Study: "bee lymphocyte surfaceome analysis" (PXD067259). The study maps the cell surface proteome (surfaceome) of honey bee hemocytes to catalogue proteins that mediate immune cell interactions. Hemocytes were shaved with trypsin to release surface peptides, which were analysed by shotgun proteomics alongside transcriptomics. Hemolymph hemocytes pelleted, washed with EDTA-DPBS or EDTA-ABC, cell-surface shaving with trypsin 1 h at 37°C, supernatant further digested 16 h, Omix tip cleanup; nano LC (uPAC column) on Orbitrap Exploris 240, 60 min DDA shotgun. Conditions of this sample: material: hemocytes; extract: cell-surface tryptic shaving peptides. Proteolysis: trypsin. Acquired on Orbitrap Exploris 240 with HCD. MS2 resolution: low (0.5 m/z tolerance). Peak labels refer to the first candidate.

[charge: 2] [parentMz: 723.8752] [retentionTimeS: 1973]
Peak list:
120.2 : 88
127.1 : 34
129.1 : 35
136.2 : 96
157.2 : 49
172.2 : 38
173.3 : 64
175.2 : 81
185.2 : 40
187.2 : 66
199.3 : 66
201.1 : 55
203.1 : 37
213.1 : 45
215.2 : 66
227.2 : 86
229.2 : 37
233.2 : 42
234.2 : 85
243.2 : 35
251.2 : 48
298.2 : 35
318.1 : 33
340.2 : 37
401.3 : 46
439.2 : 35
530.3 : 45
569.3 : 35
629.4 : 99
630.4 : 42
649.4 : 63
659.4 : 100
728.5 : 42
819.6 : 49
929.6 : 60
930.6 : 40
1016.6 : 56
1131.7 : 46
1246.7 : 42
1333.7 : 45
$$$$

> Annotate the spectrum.
175.2 (y1), 401.3 (y3), 530.3 (y4), 629.4 (y5), 728.5 (y6), 929.6 (y8), 1016.6 (y9), 1131.7 (y10), 1246.7 (y11), 1333.7 (y12), 201.1 (b2), 157.2 (y1-H2O), 298.2 (b3-H2O), 173.3 (a2), 630.4 (y5 isotope), 930.6 (y8 isotope)

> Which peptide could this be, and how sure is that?
LSDDSSNVVELIR, 99%

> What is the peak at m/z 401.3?
m/z 401.3, ion y3, the last 3 residues (LIR), charge 1+.